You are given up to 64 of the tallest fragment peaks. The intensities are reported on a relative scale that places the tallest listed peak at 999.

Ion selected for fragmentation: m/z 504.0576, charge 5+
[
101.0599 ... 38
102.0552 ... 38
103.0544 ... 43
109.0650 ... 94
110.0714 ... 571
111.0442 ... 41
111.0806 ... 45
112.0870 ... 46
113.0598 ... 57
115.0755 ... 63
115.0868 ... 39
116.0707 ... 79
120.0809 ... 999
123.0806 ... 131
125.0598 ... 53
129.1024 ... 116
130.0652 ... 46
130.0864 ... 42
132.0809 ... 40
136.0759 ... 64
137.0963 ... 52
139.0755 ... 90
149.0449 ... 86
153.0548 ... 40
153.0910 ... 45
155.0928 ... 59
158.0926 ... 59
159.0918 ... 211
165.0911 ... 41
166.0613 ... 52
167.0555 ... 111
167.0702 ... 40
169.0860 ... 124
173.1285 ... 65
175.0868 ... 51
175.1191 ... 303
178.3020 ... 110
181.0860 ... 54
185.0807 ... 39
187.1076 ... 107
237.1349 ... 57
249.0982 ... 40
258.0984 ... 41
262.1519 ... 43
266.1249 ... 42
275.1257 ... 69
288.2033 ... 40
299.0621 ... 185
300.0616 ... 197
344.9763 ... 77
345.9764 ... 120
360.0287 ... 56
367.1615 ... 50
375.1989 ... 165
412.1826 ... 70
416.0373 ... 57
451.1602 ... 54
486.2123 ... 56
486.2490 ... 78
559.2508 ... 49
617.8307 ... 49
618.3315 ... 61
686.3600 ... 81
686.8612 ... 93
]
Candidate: KGENFFWVHHQLTVRFDAER
Probability correct: 60%
Observed mass: 2515.252 Da
Identified fragments: 120.0809 [F immonium]; 110.0714 [H immonium]; 175.1191 [y1+]; 159.0918 [W immonium]; 375.1989 [y3+]; 686.8612 [y11++ 13C]; 686.3600 [y11++]; 412.1826 [b4-NH3+]; 275.1257 [internal-HH]; 618.3315 [y10++ 13C]; 158.0926 [y1-NH3+]; 237.1349 [internal-VH]; 559.2508 [b5-NH3+]; 617.8307 [y10++]; 112.0870 [R-NH3 immonium]; 266.1249 [internal-HQ]; 102.0552 [E immonium]

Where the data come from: Sample from Scylla paramamosain. Cleaved with trypsin. Acquisition details: instrument Orbitrap Fusion Lumos, fragmentation HCD.